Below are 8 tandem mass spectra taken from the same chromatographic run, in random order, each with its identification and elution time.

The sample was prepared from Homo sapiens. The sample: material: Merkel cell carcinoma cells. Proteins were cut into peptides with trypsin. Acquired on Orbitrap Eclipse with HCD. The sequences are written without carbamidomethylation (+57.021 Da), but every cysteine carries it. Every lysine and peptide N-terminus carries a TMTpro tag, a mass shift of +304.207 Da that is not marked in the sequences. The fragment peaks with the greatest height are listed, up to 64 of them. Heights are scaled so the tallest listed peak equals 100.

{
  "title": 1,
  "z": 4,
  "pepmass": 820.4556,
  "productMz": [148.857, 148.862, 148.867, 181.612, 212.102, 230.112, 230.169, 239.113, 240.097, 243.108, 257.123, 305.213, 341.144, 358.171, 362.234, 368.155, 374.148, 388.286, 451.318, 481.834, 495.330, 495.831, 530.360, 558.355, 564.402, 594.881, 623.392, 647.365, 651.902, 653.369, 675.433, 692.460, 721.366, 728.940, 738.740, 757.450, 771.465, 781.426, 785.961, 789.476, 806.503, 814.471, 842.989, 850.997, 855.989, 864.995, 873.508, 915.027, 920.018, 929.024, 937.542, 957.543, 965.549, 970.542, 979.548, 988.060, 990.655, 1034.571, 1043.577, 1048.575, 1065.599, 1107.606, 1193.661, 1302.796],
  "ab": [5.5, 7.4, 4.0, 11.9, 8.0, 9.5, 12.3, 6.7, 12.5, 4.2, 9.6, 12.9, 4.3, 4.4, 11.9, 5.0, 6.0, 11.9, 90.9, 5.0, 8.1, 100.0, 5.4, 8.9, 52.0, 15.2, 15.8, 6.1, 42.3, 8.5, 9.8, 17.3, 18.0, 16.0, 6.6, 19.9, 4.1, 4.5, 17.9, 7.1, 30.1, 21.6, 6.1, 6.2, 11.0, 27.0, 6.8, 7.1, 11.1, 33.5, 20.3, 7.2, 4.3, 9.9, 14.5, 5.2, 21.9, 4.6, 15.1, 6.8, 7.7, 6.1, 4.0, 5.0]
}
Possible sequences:
#1 GPVKPTGGPGGGGTQTQQQMNQLK (0.99)
Explained peaks: internal GGP = 212.102, internal TQ = 230.112, internal NQ = 243.108, internal QQ = 257.123, tag ion = 305.213, internal QTQ = 358.171, b1 = 362.234, internal QMN = 374.148, y1 = 451.318, b4 2+ = 495.831, a3 = 530.360, b3 = 558.355, y2 = 564.402, b6 2+ = 594.881, b7 2+ = 623.392, b8 2+ = 651.902, y3-NH3 = 675.433, y3 = 692.460, b10 2+ = 728.940, b11 2+ = 757.450, b12 2+ = 785.961, y4-NH3 = 789.476, y4 = 806.503, b13 2+ = 814.471, b14-H2O 2+ = 855.989, b14 2+ = 864.995, b15-H2O 2+ = 920.018, b15 2+ = 929.024, y5 = 937.542, b16-H2O 2+ = 970.542, b16 2+ = 979.548, b4 = 990.655, b17-H2O 2+ = 1034.571, b17 2+ = 1043.577, y6-NH3 = 1048.575, y6 = 1065.599, b18 2+ = 1107.606, y7 = 1193.661, b8 = 1302.796
Elution time: 16.0 minutes

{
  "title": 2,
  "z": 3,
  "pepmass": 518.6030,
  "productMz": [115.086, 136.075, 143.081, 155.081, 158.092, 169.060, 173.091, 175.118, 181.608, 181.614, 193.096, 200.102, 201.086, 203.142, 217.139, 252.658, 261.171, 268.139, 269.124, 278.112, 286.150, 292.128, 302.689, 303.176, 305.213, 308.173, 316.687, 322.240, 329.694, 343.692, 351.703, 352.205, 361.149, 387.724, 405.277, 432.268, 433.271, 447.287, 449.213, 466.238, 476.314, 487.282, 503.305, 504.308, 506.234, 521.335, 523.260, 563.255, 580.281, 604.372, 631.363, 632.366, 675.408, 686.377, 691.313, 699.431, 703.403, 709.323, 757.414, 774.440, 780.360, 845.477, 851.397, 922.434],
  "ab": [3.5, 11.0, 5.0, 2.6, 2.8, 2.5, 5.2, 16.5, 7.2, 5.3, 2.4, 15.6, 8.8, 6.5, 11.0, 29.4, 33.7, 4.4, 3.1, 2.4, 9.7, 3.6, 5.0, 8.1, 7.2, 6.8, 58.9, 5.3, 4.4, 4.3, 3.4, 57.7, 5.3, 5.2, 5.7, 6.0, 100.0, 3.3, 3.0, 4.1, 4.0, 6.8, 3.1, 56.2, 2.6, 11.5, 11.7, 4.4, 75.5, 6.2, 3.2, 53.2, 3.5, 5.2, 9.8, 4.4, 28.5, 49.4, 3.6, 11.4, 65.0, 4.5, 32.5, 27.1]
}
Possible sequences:
#1 QAQAAAEGGYQR (0.99)
Explained peaks: internal AA-CO = 115.086, imm. Y = 136.075, internal AA = 143.081, y1-NH3 = 158.092, internal AE-CO = 173.091, y1 = 175.118, internal AQ = 200.102, internal AE = 201.086, internal GGY = 278.112, y2-NH3 = 286.150, internal YQ = 292.128, y2 = 303.176, tag ion = 305.213, a1 = 405.277, b1 = 433.271, y3-NH3 = 449.213, y3 = 466.238, a2 = 476.314, b2-NH3 = 487.282, b2 = 504.308, y4-NH3 = 506.234, y4 = 523.260, y5-NH3 = 563.255, y5 = 580.281, a3 = 604.372, b3 = 632.366, a4 = 675.408, b4-NH3 = 686.377, y6-H2O = 691.313, b4 = 703.403, y6 = 709.323, b5-NH3 = 757.414, b5 = 774.440, y7 = 780.360, b6 = 845.477, y8 = 851.397, y9 = 922.434
Elution time: 6.4 minutes

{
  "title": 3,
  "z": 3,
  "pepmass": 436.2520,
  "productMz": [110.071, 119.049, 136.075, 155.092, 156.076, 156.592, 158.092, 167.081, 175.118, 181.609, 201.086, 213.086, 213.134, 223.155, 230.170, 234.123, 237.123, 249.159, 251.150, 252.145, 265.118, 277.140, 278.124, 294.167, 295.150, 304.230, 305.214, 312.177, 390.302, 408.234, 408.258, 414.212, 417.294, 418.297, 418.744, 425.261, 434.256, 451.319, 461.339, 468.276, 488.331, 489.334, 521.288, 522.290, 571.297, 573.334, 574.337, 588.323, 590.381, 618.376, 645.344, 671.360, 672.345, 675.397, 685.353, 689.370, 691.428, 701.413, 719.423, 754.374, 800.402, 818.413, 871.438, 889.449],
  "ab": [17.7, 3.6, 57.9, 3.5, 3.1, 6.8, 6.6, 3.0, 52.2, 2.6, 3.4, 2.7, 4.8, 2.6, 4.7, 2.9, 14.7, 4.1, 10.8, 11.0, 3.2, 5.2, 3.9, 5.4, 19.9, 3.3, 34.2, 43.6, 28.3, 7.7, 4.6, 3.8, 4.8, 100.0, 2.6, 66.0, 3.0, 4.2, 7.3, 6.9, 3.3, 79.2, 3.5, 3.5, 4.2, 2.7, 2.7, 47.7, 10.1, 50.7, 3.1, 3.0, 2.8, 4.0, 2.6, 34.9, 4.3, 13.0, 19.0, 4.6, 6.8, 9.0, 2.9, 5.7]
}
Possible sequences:
#1 LAETYLHR (0.99)
Explained peaks: imm. H = 110.071, imm. Y = 136.075, y2 2+ = 156.592, y1-NH3 = 158.092, y1 = 175.118, internal AE = 201.086, y3 2+ = 213.134, internal LH-CO = 223.155, internal TY-CO = 237.123, internal LH = 251.150, internal TY = 265.118, y2-H2O = 294.167, y2-NH3 = 295.150, tag ion = 305.214, y2 = 312.177, a1 = 390.302, y3-NH3 = 408.234, internal YLH = 414.212, b1 = 418.297, y3 = 425.261, a2 = 461.339, b2 = 489.334, y4-NH3 = 571.297, y4 = 588.323, a3 = 590.381, b3 = 618.376, y5-H2O = 671.360, y5-NH3 = 672.345, y5 = 689.370, a4 = 691.428, b4-H2O = 701.413, b4 = 719.423, y6-H2O = 800.402, y6 = 818.413, y7-H2O = 871.438, y7 = 889.449
Elution time: 12.9 minutes

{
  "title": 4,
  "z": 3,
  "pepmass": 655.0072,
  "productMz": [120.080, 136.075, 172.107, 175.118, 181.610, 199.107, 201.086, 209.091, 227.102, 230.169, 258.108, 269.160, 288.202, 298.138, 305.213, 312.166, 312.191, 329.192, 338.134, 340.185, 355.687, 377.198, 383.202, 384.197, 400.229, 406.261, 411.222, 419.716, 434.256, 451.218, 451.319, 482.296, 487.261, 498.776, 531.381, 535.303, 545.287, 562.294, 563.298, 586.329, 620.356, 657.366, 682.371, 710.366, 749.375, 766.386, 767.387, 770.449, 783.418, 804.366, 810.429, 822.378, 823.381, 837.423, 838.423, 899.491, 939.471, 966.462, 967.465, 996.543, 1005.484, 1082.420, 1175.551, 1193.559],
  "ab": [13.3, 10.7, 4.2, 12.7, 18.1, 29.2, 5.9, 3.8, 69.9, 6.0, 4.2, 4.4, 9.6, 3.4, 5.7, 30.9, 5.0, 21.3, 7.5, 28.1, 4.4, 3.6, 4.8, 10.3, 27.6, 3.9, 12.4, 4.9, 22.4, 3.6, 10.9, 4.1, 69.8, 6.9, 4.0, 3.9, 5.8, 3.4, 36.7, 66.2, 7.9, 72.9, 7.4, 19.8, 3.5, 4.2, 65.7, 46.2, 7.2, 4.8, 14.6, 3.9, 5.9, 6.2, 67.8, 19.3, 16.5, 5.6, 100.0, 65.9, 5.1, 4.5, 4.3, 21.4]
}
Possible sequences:
#1 EEFGAEPELAVSAPGR (0.99)
Explained peaks: imm. F = 120.080, y1 = 175.118, internal EP-CO = 199.107, internal AE = 201.086, internal EP-H2O = 209.091, internal EP = 227.102, internal GAE = 258.108, internal AEP = 298.138, tag ion = 305.213, y3-NH3 = 312.166, y3 = 329.192, internal PEL = 340.185, y4-NH3 = 383.202, y4 = 400.229, a1 = 406.261, internal PELA = 411.222, b1 = 434.256, y5 = 487.261, y10 2+ = 498.776, a2 = 535.303, b2-H2O = 545.287, b2 = 563.298, y6 = 586.329, y7 = 657.366, a3 = 682.371, b3 = 710.366, b4-H2O = 749.375, b4 = 767.387, y8 = 770.449, a5 = 810.429, b5 = 838.423, y9 = 899.491, a6 = 939.471, b6 = 967.465, y10 = 996.543, b8-H2O = 1175.551, b8 = 1193.559
Elution time: 30.0 minutes

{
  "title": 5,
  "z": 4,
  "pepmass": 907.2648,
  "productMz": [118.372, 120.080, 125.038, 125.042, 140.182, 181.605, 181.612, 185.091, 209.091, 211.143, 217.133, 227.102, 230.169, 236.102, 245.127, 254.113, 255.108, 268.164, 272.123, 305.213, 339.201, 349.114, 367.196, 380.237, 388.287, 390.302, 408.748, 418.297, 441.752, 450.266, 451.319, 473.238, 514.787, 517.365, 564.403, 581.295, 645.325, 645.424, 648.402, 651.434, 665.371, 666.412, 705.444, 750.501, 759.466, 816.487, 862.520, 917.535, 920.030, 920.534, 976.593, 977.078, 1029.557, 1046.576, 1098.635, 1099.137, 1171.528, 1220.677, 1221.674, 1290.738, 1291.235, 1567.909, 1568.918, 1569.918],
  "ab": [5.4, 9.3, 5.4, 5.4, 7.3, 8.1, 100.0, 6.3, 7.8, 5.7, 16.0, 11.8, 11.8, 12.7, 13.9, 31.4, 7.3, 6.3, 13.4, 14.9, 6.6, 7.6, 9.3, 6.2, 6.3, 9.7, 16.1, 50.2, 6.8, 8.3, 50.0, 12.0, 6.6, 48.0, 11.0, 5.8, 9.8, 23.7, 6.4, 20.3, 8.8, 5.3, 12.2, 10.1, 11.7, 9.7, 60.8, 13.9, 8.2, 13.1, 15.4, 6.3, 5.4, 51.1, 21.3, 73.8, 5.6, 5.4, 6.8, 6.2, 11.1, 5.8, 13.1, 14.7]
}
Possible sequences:
#1 LVQNGTEPSSLPFLDPNARPLVPEVSIK (0.99)
Explained peaks: imm. F = 120.080, internal PS = 185.091, internal EP-H2O = 209.091, internal LP = 211.143, internal PF-CO = 217.133, internal EP = 227.102, internal PF = 245.127, internal PSS-H2O = 254.113, internal PSS = 272.123, tag ion = 305.213, a1 = 390.302, b1 = 418.297, y1 = 451.319, internal PFLD = 473.238, b2 = 517.365, y2 = 564.403, b3 = 645.424, y3 = 651.434, y4 = 750.501, b4 = 759.466, b5 = 816.487, y13 2+ = 862.520, b6 = 917.535, y14 2+ = 920.030, y14 2+ isotope = 920.534, y6 = 976.593, b7-NH3 = 1029.557, b7 = 1046.576, y17 2+ = 1098.635, y21 2+ = 1290.738, y21 2+ isotope = 1291.235
Elution time: 84.3 minutes

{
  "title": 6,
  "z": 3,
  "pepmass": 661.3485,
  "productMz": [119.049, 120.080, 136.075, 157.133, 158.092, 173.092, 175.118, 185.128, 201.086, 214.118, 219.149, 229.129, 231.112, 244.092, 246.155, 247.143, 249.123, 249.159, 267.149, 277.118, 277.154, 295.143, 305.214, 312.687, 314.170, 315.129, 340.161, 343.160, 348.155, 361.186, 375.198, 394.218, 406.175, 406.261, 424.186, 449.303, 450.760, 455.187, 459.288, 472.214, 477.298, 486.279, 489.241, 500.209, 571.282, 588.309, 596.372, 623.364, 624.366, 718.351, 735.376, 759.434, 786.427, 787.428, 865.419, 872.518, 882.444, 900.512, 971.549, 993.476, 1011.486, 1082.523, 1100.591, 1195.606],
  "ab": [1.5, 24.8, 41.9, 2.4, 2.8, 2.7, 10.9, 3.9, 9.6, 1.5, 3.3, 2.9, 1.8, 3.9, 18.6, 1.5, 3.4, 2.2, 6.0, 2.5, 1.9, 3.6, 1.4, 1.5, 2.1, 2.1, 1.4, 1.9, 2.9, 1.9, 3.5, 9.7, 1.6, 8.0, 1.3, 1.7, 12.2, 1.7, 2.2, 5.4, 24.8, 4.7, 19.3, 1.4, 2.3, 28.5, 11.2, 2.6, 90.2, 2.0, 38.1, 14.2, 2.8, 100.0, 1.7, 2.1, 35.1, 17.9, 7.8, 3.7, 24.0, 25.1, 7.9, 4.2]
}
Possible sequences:
#1 TAFYLAEFFVNEAR (0.99)
Explained peaks: imm. F = 120.080, imm. Y = 136.075, internal LA-CO = 157.133, y1-NH3 = 158.092, internal AE-CO = 173.092, y1 = 175.118, internal LA = 185.128, internal AE = 201.086, internal VN = 214.118, internal FV-CO = 219.149, y2-NH3 = 229.129, internal NE = 244.092, y2 = 246.155, internal FV = 247.143, internal EF-CO = 249.123, internal YL-CO = 249.159, internal FF-CO = 267.149, internal EF = 277.118, internal YL = 277.154, internal FF = 295.143, tag ion = 305.214, internal LAE = 314.170, internal NEA = 315.129, internal VNE = 343.160, internal AEF = 348.155, internal FVN = 361.186, y3 = 375.198, internal EFF-H2O = 406.175, b1 = 406.261, internal EFF = 424.186, a2 = 449.303, b2-H2O = 459.288, y4-NH3 = 472.214, b2 = 477.298, y4 = 489.241, y5-NH3 = 571.282, y5 = 588.309, a3 = 596.372, b3 = 624.366, y6-NH3 = 718.351, y6 = 735.376, a4 = 759.434, b4 = 787.428, y7-NH3 = 865.419, a5 = 872.518, y7 = 882.444, b5 = 900.512, b6 = 971.549, y8-H2O = 993.476, y8 = 1011.486, y9 = 1082.523, b7 = 1100.591, y10 = 1195.606
Elution time: 86.2 minutes

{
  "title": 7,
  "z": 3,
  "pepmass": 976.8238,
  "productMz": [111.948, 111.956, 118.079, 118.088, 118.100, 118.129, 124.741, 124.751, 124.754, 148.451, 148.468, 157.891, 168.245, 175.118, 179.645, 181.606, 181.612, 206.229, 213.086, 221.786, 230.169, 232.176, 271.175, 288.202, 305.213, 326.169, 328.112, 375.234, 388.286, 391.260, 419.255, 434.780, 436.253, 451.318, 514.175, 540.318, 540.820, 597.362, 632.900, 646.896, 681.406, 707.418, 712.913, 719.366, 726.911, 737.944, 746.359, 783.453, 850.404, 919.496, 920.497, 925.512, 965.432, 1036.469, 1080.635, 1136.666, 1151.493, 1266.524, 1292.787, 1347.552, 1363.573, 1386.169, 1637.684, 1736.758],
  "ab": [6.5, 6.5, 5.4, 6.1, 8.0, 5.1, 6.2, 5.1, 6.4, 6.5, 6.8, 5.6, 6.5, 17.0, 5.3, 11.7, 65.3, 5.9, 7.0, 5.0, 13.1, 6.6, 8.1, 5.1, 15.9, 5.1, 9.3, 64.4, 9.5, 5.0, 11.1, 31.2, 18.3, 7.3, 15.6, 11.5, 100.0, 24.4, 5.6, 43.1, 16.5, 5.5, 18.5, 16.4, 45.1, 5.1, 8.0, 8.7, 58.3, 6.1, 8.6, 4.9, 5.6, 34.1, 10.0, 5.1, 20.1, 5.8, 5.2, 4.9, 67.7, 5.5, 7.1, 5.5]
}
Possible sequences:
#1 MKPDIVCIPDDADMGTADSLR (0.99)
Explained peaks: y1 = 175.118, internal PD = 213.086, y2-NH3 = 271.175, y2 = 288.202, tag ion = 305.213, internal PDI = 326.169, internal PDD = 328.112, y3 = 375.234, b2 2+ = 434.780, b1 = 436.253, internal PDDAD = 514.175, b4 2+ = 540.820, b5 2+ = 597.362, b6 2+ = 646.896, y7 = 719.366, b7 2+ = 726.911, b8 2+ = 783.453, y8 = 850.404, y9 = 965.432, y10 = 1036.469, b4 = 1080.635, y11 = 1151.493, y12 = 1266.524, b6 = 1292.787, y13 = 1363.573
Elution time: 50.5 minutes

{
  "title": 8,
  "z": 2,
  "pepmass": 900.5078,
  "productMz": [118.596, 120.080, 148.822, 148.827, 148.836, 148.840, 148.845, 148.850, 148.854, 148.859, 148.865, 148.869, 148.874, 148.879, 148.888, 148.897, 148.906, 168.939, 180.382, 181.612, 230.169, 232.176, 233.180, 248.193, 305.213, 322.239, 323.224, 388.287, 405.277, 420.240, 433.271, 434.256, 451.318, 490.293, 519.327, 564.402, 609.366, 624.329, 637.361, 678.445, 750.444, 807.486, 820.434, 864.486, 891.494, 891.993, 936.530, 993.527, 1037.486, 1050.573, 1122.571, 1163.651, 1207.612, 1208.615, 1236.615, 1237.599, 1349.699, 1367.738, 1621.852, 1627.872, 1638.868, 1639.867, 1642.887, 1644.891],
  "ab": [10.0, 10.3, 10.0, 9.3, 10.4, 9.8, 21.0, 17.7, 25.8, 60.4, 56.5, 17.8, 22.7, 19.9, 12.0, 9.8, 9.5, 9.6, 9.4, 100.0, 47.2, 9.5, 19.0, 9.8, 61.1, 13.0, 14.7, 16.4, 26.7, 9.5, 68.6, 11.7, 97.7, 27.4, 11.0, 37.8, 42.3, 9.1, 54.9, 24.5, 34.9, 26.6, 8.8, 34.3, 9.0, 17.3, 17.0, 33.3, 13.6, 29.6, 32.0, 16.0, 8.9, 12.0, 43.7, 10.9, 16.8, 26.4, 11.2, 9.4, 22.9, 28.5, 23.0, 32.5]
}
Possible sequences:
#1 QGFLNEENLK (0.99)
Explained peaks: imm. F = 120.080, tag ion = 305.213, a1 = 405.277, b1 = 433.271, y1 = 451.318, b2 = 490.293, y2 = 564.402, a3 = 609.366, b3 = 637.361, y3 = 678.445, b4 = 750.444, y4 = 807.486, b5 = 864.486, precursor-H2O 2+ = 891.494, precursor-NH3 2+ = 891.993, y5 = 936.530, b6 = 993.527, y6 = 1050.573, b7 = 1122.571, y7 = 1163.651, a8 = 1208.615, b8 = 1236.615, b9 = 1349.699, y9 = 1367.738
Elution time: 31.3 minutes